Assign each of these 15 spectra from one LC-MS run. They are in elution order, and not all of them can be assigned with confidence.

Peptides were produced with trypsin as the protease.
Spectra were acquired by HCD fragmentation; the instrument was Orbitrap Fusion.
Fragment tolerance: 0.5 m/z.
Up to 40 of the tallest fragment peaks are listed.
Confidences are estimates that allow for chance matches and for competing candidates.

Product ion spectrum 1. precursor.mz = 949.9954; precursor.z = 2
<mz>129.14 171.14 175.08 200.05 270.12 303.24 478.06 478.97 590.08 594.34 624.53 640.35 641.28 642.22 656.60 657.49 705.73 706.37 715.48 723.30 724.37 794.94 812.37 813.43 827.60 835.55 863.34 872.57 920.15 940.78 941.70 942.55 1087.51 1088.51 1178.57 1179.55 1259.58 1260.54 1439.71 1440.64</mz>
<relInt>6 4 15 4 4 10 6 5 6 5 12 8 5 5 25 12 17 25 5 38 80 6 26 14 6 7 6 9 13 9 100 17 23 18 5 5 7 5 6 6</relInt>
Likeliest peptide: no confident match
Precursor neutral mass: 1897.976 Da

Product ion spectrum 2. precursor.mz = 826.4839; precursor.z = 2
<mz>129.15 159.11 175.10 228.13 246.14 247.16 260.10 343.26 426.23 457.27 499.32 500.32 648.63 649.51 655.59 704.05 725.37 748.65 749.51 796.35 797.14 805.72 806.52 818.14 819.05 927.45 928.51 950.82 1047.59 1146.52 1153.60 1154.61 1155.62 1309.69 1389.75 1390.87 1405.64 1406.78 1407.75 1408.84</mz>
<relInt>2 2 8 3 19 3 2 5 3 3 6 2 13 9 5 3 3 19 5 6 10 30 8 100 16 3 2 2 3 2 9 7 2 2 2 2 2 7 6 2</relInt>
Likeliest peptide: SVRRPEIIAAIAEAR (good)
Calculated monoisotopic mass: 1650.9529 Da; Precursor mass error: +0.2 ppm; Explained intensity: 29%; Backbone bonds with an ion: 5 of 14; Precursor neutral mass: 1650.953 Da
Explained peaks: 175.10 (y1), 246.14 (y2), 927.45 (y9), 1153.60 (y11), 1309.69 (y12), 655.59 (y12²⁺), 343.26 (b3), 499.32 (b4), 725.37 (b6), 1406.78 (b13), 704.05 (b13²⁺), 228.13 (y2-H2O), 796.35 (y8-H2O), 1389.75 (b13-NH3), 159.11 (a2), 500.32 (b4 13C), 1154.61 (y11 13C), 1390.87 (b13-NH3 13C), 1407.75 (b13 13C)

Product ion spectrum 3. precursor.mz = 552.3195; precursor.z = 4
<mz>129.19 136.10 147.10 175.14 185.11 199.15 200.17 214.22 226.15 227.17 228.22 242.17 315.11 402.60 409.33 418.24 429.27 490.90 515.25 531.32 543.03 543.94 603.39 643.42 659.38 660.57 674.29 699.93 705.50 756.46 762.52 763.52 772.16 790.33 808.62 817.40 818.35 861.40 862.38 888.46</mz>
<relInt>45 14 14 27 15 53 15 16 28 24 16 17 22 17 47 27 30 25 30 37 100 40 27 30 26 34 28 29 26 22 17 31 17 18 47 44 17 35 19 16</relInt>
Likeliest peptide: LLNIHPSLLPKYPGLHTHR (good)
Calculated monoisotopic mass: 2205.2535 Da; Precursor mass error: -2.1 ppm; Explained intensity: 30%; Backbone bonds with an ion: 5 of 18; Precursor neutral mass: 2205.249 Da
Explained peaks: 175.14 (y1), 817.40 (y7), 409.33 (y7²⁺), 603.39 (y10²⁺), 402.60 (y10³⁺), 808.62 (y14²⁺), 888.46 (b8), 763.52 (b14-H2O²⁺), 199.15 (a2), 136.10 (imm Y), 818.35 (y7 13C)

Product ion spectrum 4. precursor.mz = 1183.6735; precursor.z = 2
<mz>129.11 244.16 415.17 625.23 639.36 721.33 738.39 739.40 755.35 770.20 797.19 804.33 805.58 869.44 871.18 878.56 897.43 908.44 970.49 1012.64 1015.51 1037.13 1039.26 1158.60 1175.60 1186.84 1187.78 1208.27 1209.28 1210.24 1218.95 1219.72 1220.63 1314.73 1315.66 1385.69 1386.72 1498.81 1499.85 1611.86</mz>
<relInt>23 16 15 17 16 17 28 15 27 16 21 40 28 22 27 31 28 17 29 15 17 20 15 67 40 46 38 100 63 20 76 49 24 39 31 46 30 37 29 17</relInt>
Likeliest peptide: ITANQNLIIAGVPESEKAKIEK (tentative)
Precursor neutral mass: 2365.332 Da
Explained peaks: 1158.60 (y10), 1314.73 (y12), 1385.69 (y13), 1498.81 (y14), 1611.86 (y15), 755.35 (b7), 129.11 (y1-H2O), 625.23 (b6-NH3), 738.39 (b7-NH3), 1175.60 (precursor-NH3²⁺), 739.40 (b7-NH3 13C), 1315.66 (y12 13C), 1386.72 (y13 13C), 1499.85 (y14 13C)

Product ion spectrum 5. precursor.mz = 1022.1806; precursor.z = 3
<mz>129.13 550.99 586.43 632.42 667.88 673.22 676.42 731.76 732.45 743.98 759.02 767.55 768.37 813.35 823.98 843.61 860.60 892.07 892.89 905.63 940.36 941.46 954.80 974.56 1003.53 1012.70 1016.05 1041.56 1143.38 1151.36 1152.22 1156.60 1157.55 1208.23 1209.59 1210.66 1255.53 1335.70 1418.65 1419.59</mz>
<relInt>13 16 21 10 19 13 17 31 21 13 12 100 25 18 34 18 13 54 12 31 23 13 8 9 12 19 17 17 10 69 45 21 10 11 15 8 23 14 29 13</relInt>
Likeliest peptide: HRIVGIHTEGAYQAIYVDTPGLHMEEK (firm)
Calculated monoisotopic mass: 3063.5236 Da; Precursor mass error: -1.2 ppm; Explained intensity: 58%; Backbone bonds with an ion: 14 of 26; Precursor neutral mass: 3063.520 Da
Explained peaks: 673.22 (y5), 843.61 (y7), 940.36 (y8), 1041.56 (y9), 1156.60 (y10), 1255.53 (y11), 1418.65 (y12), 676.42 (b6), 813.35 (b7), 550.99 (b10²⁺), 586.43 (b11²⁺), 667.88 (b12²⁺), 731.76 (b13²⁺), 767.55 (b14²⁺), 823.98 (b15²⁺), 905.63 (b16²⁺), 1012.70 (b18²⁺), 129.13 (y1-H2O), 1003.53 (b18-H2O²⁺), 941.46 (y8 13C), 1157.55 (y10 13C), 1419.59 (y12 13C)

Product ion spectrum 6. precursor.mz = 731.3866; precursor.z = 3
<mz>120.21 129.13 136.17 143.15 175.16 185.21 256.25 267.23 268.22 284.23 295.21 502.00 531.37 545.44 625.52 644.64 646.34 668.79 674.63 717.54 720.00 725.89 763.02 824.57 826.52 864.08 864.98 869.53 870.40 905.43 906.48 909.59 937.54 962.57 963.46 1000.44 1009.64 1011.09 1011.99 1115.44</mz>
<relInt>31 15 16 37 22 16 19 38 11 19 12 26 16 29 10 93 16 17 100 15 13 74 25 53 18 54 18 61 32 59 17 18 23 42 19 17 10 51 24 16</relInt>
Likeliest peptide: NLRGVSYDGLDRSVDVAISR (good)
Calculated monoisotopic mass: 2191.1345 Da; Precursor mass error: +1.6 ppm; Explained intensity: 33%; Backbone bonds with an ion: 7 of 19; Precursor neutral mass: 2191.138 Da
Explained peaks: 175.16 (y1), 545.44 (y5), 502.00 (y9²⁺), 644.64 (y12²⁺), 962.57 (b9), 717.54 (b13²⁺), 824.57 (b15²⁺), 909.59 (b17²⁺), 1009.64 (b19²⁺), 905.43 (b8 or y17²⁺), 136.17 (imm Y), 963.46 (b9 13C)

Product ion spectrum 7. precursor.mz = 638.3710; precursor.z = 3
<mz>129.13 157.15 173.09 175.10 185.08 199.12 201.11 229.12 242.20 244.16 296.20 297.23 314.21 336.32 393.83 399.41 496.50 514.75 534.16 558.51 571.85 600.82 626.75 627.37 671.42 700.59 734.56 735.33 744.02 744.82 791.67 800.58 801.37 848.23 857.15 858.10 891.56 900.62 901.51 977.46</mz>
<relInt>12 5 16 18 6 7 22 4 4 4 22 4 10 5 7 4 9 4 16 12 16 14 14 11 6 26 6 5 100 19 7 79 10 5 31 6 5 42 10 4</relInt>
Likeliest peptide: LSIISFHSLEDRIVKR (firm)
Calculated monoisotopic mass: 1912.0894 Da; Precursor mass error: +0.9 ppm; Explained intensity: 80%; Backbone bonds with an ion: 11 of 15; Precursor neutral mass: 1912.091 Da
Explained peaks: 175.10 (y1), 671.42 (y5), 336.32 (y5²⁺), 393.83 (y6²⁺), 514.75 (y8²⁺), 558.51 (y9²⁺), 626.75 (y10²⁺), 700.59 (y11²⁺), 744.02 (y12²⁺), 800.58 (y13²⁺), 534.16 (y13³⁺), 857.15 (y14²⁺), 571.85 (y14³⁺), 900.62 (y15²⁺), 600.82 (y15³⁺), 201.11 (b2), 314.21 (b3), 157.15 (y1-H2O), 791.67 (y13-H2O²⁺), 891.56 (y15-H2O²⁺), 296.20 (b3-H2O), 173.09 (a2), 496.50 (y12³⁺ or b5-H2O)

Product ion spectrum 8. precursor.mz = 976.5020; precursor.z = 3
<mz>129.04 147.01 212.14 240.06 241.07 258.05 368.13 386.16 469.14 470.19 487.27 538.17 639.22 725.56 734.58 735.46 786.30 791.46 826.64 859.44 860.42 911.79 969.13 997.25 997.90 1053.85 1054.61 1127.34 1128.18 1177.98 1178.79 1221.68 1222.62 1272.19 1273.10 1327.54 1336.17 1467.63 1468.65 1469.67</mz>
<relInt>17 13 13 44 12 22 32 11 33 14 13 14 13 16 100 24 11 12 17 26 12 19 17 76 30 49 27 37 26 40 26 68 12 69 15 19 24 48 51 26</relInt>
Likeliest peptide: EQQTSTFLGNGIAIPHGTTDTRDQVLK (firm)
Calculated monoisotopic mass: 2926.4785 Da; Precursor mass error: +1.9 ppm; Explained intensity: 62%; Backbone bonds with an ion: 12 of 26; Precursor neutral mass: 2926.484 Da
Explained peaks: 147.01 (y1), 859.44 (y7), 538.17 (y9²⁺), 1467.63 (y13), 734.58 (y13²⁺), 826.64 (y15²⁺), 911.79 (y17²⁺), 997.25 (y19²⁺), 1053.85 (y20²⁺), 1127.34 (y21²⁺), 1177.98 (y22²⁺), 1336.17 (y25²⁺), 258.05 (b2), 386.16 (b3), 129.04 (y1-H2O), 725.56 (y13-H2O²⁺), 240.06 (b2-H2O), 368.13 (b3-H2O), 469.14 (b4-H2O or y4-H2O), 487.27 (y4 or b4), 860.42 (y7 13C), 1468.65 (y13 13C)

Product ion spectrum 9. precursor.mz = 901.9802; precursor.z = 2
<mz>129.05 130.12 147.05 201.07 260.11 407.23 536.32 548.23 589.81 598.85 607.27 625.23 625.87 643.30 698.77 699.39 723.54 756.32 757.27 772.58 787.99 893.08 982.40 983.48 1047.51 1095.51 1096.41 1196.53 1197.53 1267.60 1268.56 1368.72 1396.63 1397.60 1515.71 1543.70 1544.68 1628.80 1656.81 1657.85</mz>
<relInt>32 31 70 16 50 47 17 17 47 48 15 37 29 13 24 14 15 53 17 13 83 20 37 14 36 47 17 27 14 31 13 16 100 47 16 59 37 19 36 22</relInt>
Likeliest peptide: VEERELPELTAEFIK (firm)
Calculated monoisotopic mass: 1801.9462 Da; Precursor mass error: -0.2 ppm; Explained intensity: 91%; Backbone bonds with an ion: 11 of 14; Precursor neutral mass: 1801.946 Da
Explained peaks: 147.05 (y1), 260.11 (y2), 407.23 (y3), 536.32 (y4), 607.27 (y5), 1047.51 (y9), 723.54 (y12²⁺), 787.99 (y13²⁺), 643.30 (b5), 756.32 (b6), 982.40 (b8), 1095.51 (b9), 548.23 (b9²⁺), 1196.53 (b10), 598.85 (b10²⁺), 1267.60 (b11), 1396.63 (b12), 698.77 (b12²⁺), 1543.70 (b13), 772.58 (b13²⁺), 1656.81 (b14), 129.05 (y1-H2O), 625.23 (b5-H2O), 201.07 (a2), 1368.72 (a12), 1515.71 (a13), 1628.80 (a14), 893.08 (precursor-H2O²⁺), 757.27 (b6 13C), 983.48 (b8 13C), 1096.41 (b9 13C), 1197.53 (b10 13C), 1268.56 (b11 13C), 1397.60 (b12 13C), 1544.68 (b13 13C), 1657.85 (b14 13C)

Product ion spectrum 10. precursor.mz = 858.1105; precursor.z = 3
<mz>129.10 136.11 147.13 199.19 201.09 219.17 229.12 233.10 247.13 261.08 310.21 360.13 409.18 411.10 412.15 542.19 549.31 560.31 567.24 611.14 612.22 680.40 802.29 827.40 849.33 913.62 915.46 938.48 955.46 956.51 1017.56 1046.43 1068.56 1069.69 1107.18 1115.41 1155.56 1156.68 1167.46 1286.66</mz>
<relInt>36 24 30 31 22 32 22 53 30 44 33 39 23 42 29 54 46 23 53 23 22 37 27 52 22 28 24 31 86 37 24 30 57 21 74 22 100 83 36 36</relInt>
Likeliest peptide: M[Oxidation]LVSSNVTMQFGSKPLFENISVK (good)
Calculated monoisotopic mass: 2571.3077 Da; Precursor mass error: +0.8 ppm; Explained intensity: 27%; Backbone bonds with an ion: 7 of 22; Precursor neutral mass: 2571.310 Da
Explained peaks: 147.13 (y1), 560.31 (y5), 1046.43 (y9), 913.62 (y16²⁺), 680.40 (y18³⁺), 1107.18 (y20²⁺), 261.08 (b2), 360.13 (b3), 129.10 (y1-H2O), 229.12 (y2-NH3), 233.10 (a2)

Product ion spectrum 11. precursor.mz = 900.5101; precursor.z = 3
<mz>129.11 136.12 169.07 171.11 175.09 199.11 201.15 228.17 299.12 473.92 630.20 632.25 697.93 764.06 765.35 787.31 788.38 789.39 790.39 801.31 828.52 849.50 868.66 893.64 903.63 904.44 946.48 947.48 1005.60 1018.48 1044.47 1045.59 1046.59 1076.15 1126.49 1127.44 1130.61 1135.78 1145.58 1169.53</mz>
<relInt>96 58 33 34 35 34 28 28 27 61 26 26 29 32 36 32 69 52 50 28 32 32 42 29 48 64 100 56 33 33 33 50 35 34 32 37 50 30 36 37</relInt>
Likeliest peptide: KYINIGVAVDTPNGLVVPVFKDVNK (good)
Calculated monoisotopic mass: 2698.5058 Da; Precursor mass error: +1.0 ppm; Explained intensity: 35%; Backbone bonds with an ion: 5 of 24; Precursor neutral mass: 2698.508 Da
Explained peaks: 849.50 (y7), 946.48 (y8), 473.92 (y8²⁺), 1045.59 (y9), 632.25 (b5), 788.38 (b7), 129.11 (y1-H2O), 136.12 (imm Y), 947.48 (y8 13C), 1046.59 (y9 13C)

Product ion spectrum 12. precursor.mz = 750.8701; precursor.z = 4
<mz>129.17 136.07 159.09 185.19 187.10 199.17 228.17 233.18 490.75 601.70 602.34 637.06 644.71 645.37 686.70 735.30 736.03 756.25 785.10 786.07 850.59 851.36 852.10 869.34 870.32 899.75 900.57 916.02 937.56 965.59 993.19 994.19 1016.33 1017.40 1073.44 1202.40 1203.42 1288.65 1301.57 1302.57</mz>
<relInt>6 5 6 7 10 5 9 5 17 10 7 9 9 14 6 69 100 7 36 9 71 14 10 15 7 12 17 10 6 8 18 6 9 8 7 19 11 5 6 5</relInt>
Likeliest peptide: LHNM[Oxidation]EDLFGEVMVPTEEVVEIRGGQR (good)
Calculated monoisotopic mass: 2999.4481 Da; Precursor mass error: +1.1 ppm; Explained intensity: 54%; Backbone bonds with an ion: 9 of 25; Precursor neutral mass: 2999.451 Da
Explained peaks: 686.70 (y12²⁺), 735.30 (y13²⁺), 490.75 (y13³⁺), 785.10 (y14²⁺), 850.59 (y15²⁺), 899.75 (y16²⁺), 993.19 (y18²⁺), 756.25 (b6), 869.34 (b7), 1016.33 (b8), 1073.44 (b9), 1202.40 (b10), 601.70 (b10²⁺), 1301.57 (b11), 233.18 (b2-H2O), 870.32 (b7 13C), 1203.42 (b10 13C), 1302.57 (b11 13C)

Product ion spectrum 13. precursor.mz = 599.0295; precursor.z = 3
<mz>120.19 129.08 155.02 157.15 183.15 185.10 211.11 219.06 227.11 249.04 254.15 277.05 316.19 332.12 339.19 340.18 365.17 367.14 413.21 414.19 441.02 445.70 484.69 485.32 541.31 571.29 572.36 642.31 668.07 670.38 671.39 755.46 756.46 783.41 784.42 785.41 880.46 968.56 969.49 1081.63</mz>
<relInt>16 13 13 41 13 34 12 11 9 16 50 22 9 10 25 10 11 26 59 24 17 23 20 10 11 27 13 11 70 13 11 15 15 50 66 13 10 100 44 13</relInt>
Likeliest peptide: LAFEPGVIPELLKLQK (good)
Calculated monoisotopic mass: 1794.0655 Da; Precursor mass error: +0.6 ppm; Explained intensity: 46%; Backbone bonds with an ion: 6 of 15; Precursor neutral mass: 1794.067 Da
Explained peaks: 968.56 (y8), 484.69 (y8²⁺), 1081.63 (y9), 541.31 (y9²⁺), 413.21 (y11³⁺), 668.07 (y12²⁺), 445.70 (y12³⁺), 185.10 (b2), 332.12 (b3), 129.08 (y1-H2O), 157.15 (a2), 120.19 (imm F), 969.49 (y8 13C)

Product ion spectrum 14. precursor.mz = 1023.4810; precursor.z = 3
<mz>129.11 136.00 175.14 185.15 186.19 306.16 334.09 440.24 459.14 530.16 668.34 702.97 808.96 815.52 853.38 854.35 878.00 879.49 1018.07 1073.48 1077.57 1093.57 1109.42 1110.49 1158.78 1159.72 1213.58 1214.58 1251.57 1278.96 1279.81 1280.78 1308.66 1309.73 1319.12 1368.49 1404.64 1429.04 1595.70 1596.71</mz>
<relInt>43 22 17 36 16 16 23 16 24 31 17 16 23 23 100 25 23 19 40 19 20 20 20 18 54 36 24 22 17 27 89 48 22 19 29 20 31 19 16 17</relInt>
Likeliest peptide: IVDDMFETM[Oxidation]YAEEGIGLAATQVDIHQR (tentative) or IVDDM[Oxidation]FETMYAEEGIGLAATQVDIHQR (speculative)
Precursor neutral mass: 3067.421 Da
Explained peaks (best match): 175.14 (y1), 440.24 (y3), 668.34 (y5), 1251.57 (y11), 1308.66 (y12), 1429.04 (y25²⁺), 815.52 (b14-H2O²⁺), 185.15 (a2), 136.00 (imm Y), 1309.73 (y12 13C)

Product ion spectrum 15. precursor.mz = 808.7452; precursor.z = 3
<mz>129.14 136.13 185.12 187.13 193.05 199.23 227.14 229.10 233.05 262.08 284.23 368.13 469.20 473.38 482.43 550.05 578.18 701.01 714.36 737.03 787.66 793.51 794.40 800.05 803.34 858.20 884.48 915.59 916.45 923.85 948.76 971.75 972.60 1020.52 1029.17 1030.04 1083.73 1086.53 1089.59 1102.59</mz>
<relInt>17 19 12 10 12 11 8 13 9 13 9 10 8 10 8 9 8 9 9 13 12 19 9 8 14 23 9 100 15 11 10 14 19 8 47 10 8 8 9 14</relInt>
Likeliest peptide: GYM[Oxidation]NIDELANLLDVSTQTVRR (good)
Calculated monoisotopic mass: 2423.2115 Da; Precursor mass error: +0.9 ppm; Explained intensity: 45%; Backbone bonds with an ion: 6 of 20; Precursor neutral mass: 2423.214 Da
Explained peaks: 737.03 (y13²⁺), 793.51 (y14²⁺), 858.20 (y15²⁺), 915.59 (y16²⁺), 1029.17 (y18²⁺), 1102.59 (y19²⁺), 368.13 (b3), 578.18 (b5-NH3), 193.05 (a2), 136.13 (imm Y)